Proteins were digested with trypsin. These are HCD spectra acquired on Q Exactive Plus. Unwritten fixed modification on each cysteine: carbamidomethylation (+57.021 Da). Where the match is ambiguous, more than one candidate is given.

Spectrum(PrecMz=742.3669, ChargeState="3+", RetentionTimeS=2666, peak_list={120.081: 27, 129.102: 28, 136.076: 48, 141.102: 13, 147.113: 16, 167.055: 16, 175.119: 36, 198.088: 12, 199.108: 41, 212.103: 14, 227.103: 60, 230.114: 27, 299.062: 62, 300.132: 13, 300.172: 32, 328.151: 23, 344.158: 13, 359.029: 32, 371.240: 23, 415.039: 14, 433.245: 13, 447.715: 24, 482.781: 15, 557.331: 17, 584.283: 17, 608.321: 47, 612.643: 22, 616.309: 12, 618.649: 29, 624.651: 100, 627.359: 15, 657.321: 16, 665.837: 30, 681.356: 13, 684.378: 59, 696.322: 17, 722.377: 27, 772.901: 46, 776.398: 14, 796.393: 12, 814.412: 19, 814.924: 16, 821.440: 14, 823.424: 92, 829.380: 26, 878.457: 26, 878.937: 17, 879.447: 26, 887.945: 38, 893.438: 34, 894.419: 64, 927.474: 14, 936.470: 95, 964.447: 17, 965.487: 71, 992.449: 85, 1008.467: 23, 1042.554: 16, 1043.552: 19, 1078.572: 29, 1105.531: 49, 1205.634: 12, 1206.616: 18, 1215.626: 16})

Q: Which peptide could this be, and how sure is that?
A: [-17.0265]-QELPETELSHLSGHGGAQPVR [firm]

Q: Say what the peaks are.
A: 175.119 (y1), 199.108 (int. PE-CO), 227.103 (int. PE), 328.151 (int. PET), 371.240 (y3), 608.321 (y12^2+), 624.651 (y18^3+), 627.359 (y6), 684.378 (y7), 772.901 (y15^2+), 814.412 (y16-H2O^2+), 821.440 (y8), 823.424 (y16^2+), 878.457 (y9), 878.937 (y17-H2O^2+), 887.945 (y17^2+), 927.474 (y18-H2O^2+), 936.470 (y18^2+), 965.487 (y10), 992.449 (b9-H2O), 1078.572 (y11), 1215.626 (y12)
Likely also present: VAFHESTGYLLNPTYEQQK, charge 3, m/z 742.36; its peaks: 147.113 (y1), 584.283 (b5), 829.380 (b8), 893.438 (y7), 1105.531 (b10)